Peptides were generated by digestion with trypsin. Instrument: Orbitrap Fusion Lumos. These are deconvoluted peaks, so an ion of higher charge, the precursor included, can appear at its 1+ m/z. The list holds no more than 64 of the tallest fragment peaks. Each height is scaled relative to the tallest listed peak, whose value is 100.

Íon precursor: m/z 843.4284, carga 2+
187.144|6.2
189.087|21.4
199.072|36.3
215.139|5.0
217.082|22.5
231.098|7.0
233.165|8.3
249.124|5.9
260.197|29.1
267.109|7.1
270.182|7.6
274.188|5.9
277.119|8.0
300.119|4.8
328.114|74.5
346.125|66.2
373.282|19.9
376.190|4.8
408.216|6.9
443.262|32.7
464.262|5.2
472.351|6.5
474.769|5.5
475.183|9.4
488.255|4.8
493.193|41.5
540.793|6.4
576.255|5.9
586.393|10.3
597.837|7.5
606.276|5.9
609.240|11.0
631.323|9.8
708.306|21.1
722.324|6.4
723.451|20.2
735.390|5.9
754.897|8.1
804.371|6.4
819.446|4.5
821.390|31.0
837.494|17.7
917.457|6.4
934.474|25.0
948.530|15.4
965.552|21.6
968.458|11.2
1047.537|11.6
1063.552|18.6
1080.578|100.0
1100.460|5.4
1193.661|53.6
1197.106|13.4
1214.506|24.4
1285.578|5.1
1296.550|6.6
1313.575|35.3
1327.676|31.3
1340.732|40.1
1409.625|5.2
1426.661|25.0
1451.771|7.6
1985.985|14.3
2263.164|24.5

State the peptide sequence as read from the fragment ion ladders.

Since the precursor at m/z 843.4284 has charge 2+, its neutral mass is 1684.842 Da.

y ladder from the C-terminus, baseline water + proton = 19.018:
y2 260.197: +241.179 = a gap that may be K + L/I (this step gives no order)
y3 373.282: +113.085 = L/I
y4 472.351: +99.069 = V
y5 586.393: +114.042 = N
y6 723.451: +137.058 = H
y7 837.494: +114.043 = N
y8 965.552: +128.058 = Q
y9 1080.578: +115.026 = D
y10 1193.661: +113.083 = L/I
y11 1340.732: +147.071 = F
Taking the last y ion from MH+ leaves 345.12 = an unread stretch

Here is the b series, read from the N-terminus and starting from a proton (1.007):
b2 217.082: +216.075 = a gap that may be C + L/I, or D + T, or E + S (this step gives no order)
b3 346.125: +129.043 = E
b4 493.193: +147.068 = F
b5 606.276: +113.083 = L/I
b? 1100.460: +494.184 = an unread stretch
b? 1214.506: +114.046 = N
b? 1313.575: +99.069 = V
b? 1426.661: +113.086 = L/I
MH+ less water exceeds the last b ion by 241.18, corresponding to a gap that may be K + L/I (this step gives no order)

The steps fix [gap 216.075]EFLDQNHNVL[gap 241.179], where a mass stands for residues that they leave open. I and L are not distinguished.

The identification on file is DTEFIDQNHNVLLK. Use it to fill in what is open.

216.075 Da is DT, whose residues add up to 216.075.
241.179 Da is LK, whose residues add up to 241.179.
Peptide mass: 1684.842 Da (calculated).

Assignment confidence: 0.99
Peak assignments: {"1080.578": "y9+", "328.114": "b3-H2O+", "346.125": "b3+", "1193.661": "y10+", "493.193": "b4+", "1340.732": "y11+", "199.072": "b2-H2O+", "1313.575": "b11+", "260.197": "y2+", "1426.661": "b12+", "1214.506": "b10+", "217.082": "b2+", "965.552": "y8+", "189.087": "a2+", "723.451": "y6+", "373.282": "y3+", "1063.552": "y9-NH3+", "837.494": "y7+", "948.530": "y8-NH3+", "586.393": "y5+", "475.183": "b4-H2O+", "277.119": "internal EF", "1451.771": "y12-H2O+", "231.098": "internal TE", "1296.550": "b11-NH3+", "472.351": "y4+", "540.793": "y9++", "249.124": "internal EF-CO", "606.276": "b5+", "735.390": "y12++", "474.769": "y8-NH3++", "1100.460": "b9+", "464.262": "internal HNVL", "1409.625": "b12-NH3+", "1285.578": "a11+", "376.190": "internal FID"}